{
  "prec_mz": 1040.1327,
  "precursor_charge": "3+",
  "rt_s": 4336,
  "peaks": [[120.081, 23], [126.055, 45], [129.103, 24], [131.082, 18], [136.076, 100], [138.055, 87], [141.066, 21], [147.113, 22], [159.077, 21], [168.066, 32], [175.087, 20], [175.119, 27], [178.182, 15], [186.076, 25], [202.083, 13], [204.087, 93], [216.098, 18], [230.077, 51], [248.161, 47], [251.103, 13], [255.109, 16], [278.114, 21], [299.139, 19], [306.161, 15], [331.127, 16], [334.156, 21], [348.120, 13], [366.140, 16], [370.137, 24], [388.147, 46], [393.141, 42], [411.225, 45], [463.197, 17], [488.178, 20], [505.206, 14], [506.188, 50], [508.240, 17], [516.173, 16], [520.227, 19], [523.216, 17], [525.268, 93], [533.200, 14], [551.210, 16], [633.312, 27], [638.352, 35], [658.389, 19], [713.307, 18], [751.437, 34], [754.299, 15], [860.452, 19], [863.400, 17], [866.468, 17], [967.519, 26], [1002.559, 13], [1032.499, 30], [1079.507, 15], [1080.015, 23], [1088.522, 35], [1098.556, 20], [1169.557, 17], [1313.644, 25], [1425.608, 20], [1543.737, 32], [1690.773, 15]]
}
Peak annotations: none made
Peptide call: unknown
Neutral mass: 3117.376 Da

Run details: The peptides result from digestion with trypsin. Spectra were recorded on Orbitrap Fusion Lumos using HCD fragmentation.